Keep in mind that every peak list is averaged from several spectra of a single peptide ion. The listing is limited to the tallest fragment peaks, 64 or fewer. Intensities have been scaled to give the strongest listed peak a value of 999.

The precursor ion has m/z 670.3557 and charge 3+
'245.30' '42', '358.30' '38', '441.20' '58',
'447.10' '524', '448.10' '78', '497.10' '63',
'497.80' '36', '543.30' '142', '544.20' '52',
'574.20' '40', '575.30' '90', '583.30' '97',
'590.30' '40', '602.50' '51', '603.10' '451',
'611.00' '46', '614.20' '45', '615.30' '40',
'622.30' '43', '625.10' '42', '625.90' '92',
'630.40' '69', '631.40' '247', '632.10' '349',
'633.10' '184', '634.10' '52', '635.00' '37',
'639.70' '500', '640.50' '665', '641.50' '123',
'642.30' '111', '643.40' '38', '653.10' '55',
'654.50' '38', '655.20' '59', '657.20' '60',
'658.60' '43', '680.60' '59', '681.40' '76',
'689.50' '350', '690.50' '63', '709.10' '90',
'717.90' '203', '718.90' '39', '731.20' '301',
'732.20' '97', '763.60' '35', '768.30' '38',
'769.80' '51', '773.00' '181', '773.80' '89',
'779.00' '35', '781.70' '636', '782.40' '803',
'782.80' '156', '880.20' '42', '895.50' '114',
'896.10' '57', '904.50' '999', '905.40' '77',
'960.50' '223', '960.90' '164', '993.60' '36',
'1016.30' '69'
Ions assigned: 447.10 is y4 | 575.30 is y5 | 632.10 is y6 | 731.20 is y7 | 1016.30 is y10 | 880.20 is b8 | 993.60 is b9 | 583.30 is b11++ | 639.70 is b12++ | 689.50 is b13++ | 717.90 is b14++ | 782.40 is b15++ | 960.50 is b18++ | 614.20 is y6-H2O | 773.00 is b15-H2O++ | 448.10 is y4 isotope | 633.10 is y6 isotope | 732.20 is y7 isotope
Best match: TNVPHIFAIGDIVGQPM(ox)LA - 90%
Modifications: oxidation on M17; Elemental formula: C91H145N23O26S; Bonds covered: 8 of 18; Protein match: Dihydrolipoyl dehydrogenase (lpdA, P0A9P0); Taxon: Escherichia coli; Stretches of unproven order: T1-A8, G10-D11, P16-L18

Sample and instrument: The specimen is from Escherichia coli. Acquired with CID fragmentation. Fragment masses are of low resolution, good to about 0.5 m/z.